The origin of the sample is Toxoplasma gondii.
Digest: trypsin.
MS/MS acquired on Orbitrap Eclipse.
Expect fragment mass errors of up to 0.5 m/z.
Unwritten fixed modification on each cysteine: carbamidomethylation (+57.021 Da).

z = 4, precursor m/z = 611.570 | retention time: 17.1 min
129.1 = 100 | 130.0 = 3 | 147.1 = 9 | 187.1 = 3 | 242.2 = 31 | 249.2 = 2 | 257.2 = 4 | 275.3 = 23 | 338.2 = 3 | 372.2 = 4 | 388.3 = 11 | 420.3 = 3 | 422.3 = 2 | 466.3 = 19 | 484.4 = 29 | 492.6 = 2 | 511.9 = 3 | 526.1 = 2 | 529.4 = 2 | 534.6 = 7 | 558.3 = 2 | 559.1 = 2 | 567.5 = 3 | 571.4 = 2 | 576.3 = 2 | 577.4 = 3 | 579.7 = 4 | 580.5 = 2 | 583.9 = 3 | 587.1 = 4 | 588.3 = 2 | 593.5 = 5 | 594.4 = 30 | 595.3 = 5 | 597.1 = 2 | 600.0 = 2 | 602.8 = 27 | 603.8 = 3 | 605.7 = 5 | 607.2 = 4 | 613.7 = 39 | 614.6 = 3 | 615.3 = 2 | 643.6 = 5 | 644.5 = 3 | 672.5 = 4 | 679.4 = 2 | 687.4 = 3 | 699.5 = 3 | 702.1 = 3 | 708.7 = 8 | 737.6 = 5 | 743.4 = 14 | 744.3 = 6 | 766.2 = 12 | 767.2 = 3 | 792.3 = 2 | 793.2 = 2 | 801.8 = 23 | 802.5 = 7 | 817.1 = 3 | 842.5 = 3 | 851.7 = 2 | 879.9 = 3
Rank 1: GRGTADGAGVADETHQGPRPPLRK
Match probability: 0.99
Formula: C101H167N37O34; Intensity explained: 35%; Bonds covered: 7 of 23; Residues the ladder does not order: G1-D6, A8-G9, D12-H15, Q16-R23
Fragment assignments:
129.1 = 100 y1-H2O | 130.0 = 3 n/a | 147.1 = 9 y1 | 187.1 = 3 n/a | 242.2 = 31 n/a | 249.2 = 2 n/a | 257.2 = 4 n/a | 275.3 = 23 n/a | 338.2 = 3 n/a | 372.2 = 4 n/a | 388.3 = 11 n/a | 420.3 = 3 n/a | 422.3 = 2 n/a | 466.3 = 19 b15+++ | 484.4 = 29 n/a | 492.6 = 2 n/a | 511.9 = 3 n/a | 526.1 = 2 n/a | 529.4 = 2 n/a | 534.6 = 7 n/a | 558.3 = 2 b6 | 559.1 = 2 n/a | 567.5 = 3 n/a | 571.4 = 2 n/a | 576.3 = 2 n/a | 577.4 = 3 n/a | 579.7 = 4 n/a | 580.5 = 2 n/a | 583.9 = 3 n/a | 587.1 = 4 n/a | 588.3 = 2 n/a | 593.5 = 5 n/a | 594.4 = 30 n/a | 595.3 = 5 n/a | 597.1 = 2 n/a | 600.0 = 2 n/a | 602.8 = 27 n/a | 603.8 = 3 n/a | 605.7 = 5 n/a | 607.2 = 4 n/a | 613.7 = 39 n/a | 614.6 = 3 n/a | 615.3 = 2 b7 | 643.6 = 5 n/a | 644.5 = 3 n/a | 672.5 = 4 n/a | 679.4 = 2 n/a | 687.4 = 3 n/a | 699.5 = 3 n/a | 702.1 = 3 n/a | 708.7 = 8 n/a | 737.6 = 5 n/a | 743.4 = 14 b9 | 744.3 = 6 b9 isotope | 766.2 = 12 y13++ | 767.2 = 3 n/a | 792.3 = 2 n/a | 793.2 = 2 n/a | 801.8 = 23 y14++ | 802.5 = 7 n/a | 817.1 = 3 n/a | 842.5 = 3 n/a | 851.7 = 2 n/a | 879.9 = 3 n/a